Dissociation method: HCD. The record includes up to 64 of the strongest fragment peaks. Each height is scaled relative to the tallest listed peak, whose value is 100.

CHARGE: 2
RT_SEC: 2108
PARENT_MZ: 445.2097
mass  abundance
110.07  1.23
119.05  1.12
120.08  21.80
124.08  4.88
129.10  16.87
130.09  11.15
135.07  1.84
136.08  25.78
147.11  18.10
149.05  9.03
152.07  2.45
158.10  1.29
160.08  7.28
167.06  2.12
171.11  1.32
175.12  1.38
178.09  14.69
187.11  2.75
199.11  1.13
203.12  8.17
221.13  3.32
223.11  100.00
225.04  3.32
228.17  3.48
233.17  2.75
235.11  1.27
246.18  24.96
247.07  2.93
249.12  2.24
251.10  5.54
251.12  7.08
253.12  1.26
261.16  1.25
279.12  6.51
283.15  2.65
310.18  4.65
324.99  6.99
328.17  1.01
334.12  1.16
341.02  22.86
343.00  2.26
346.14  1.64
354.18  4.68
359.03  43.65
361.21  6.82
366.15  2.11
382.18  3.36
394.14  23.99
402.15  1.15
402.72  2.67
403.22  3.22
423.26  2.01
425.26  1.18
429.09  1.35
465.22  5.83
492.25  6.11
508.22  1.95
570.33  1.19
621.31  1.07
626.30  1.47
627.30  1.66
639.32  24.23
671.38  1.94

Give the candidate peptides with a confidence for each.
YSFMDVK
Chance of being right: 99%
Lower-ranked matches: none found

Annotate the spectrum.
mz,ion
147.11,y1
246.18,y2
361.21,y3
492.25,y4
639.32,y5
251.10,b2
129.10,y1-H2O
130.09,y1-NH3
228.17,y2-H2O
621.31,y5-H2O
223.11,a2
235.11,internal SF
247.07,internal MD
251.12,internal FM-CO
279.12,internal FM
346.14,internal MDV
366.15,internal SFM
394.14,internal FMD
120.08,imm(F)
136.08,imm(Y)

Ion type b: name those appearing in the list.
b2.

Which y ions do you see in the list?
y1, y2, y3, y4 and y5.